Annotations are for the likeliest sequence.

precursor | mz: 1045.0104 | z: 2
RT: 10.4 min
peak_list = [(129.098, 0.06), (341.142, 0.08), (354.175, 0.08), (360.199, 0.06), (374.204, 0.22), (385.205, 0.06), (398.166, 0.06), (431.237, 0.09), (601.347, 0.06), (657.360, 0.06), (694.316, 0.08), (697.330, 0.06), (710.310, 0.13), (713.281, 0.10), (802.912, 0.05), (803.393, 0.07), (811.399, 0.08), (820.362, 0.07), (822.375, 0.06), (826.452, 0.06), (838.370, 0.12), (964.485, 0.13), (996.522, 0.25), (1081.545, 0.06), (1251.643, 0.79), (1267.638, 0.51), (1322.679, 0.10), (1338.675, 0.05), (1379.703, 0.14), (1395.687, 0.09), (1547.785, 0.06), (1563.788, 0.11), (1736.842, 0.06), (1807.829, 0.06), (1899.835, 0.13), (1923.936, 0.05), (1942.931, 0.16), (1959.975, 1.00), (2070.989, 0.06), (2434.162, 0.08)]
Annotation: 360.20: y3 | 431.24: y4 | 601.35: y6 | 826.45: y8 | 996.52: y10 | 1251.64: y13 | 1322.68: y14 | 1379.70: y15 | 1547.79: y17 | 802.91: y18²⁺ | 710.31: b9 | 838.37: b11 | 1942.93: y22-H2O | 820.36: b11-H2O
Assignment: GAP[Oxidation]GADGPAGAPGTP[Oxidation]GPQGIAGQR [25%] / GAPGADGP[Oxidation]AGAPGTP[Oxidation]GPQGIAGQR [10%] / anything else [65%]
The peaks do not settle the modification site.
Precursor neutral mass: 2088.006 Da

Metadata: The digesting enzyme was trypsin.